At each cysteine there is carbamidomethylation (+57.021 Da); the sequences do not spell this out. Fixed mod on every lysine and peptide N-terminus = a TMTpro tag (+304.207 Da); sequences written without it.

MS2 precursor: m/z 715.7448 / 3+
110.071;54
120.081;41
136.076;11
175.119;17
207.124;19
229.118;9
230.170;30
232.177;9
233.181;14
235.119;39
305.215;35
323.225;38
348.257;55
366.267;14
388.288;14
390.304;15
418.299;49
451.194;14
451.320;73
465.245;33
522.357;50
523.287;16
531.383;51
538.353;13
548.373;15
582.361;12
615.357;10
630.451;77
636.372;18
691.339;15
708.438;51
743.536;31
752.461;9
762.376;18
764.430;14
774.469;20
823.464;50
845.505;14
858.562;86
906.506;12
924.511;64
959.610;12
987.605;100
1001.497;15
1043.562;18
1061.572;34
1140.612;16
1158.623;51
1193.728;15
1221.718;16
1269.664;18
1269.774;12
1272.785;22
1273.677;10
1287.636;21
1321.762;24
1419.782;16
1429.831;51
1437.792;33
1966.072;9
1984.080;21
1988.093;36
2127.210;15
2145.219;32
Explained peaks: 451.320: y1 +K | 522.357: y2 +A | 708.438: y3 +W | 823.464: y4 +D | 924.511: y5 +T | 1061.572: y6 +H | 1158.623: y7 +P | 418.299: b1 +L | 531.383: b2 +L | 630.451: b3 +V | 743.536: b4 +I | 858.562: b5 +D | 987.605: b6 +E | 1221.718: b8 +PH | 1437.792: b10 +TD | 906.506: y5-H2O | 1043.562: y6-H2O | 1140.612: y7-H2O | 1269.664: y8-H2O | 1419.782: b10-H2O | 390.304: a1 | 959.610: a6 | 1193.728: a8 | 2145.219: p | 207.124: internal-PH-CO | 229.118: internal-ID | 235.119: internal-PH | 451.194: internal-PHTD | 110.071: H immonium | 305.215: cleaved tag
Plausible peptides:
1) LLVIDEPHTDWAK (99%)
Modified residues: only the fixed ones
Elemental formula: C87[13C]14H159N19[15N]4O27
Error: -0.1 ppm
Bond coverage: 12 of 12
Source protein: Synapsin-1 (Syn1, P09951)
Location: 116-128
Observed mass: 2144.213 Da
Peptide ends: one end was not made by the enzyme

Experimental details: Sampled organism(s): Rattus norvegicus. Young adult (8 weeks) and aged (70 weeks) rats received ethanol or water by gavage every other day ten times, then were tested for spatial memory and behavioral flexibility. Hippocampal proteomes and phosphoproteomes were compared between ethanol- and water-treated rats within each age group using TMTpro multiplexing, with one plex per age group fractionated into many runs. Sample conditions: material: hippocampus; time: aged (70 weeks old at start); tmt mix: ethanol gavage and water gavage rats; fraction: 6. The digesting enzyme was trypsin. The spectra were recorded on Q Exactive HF.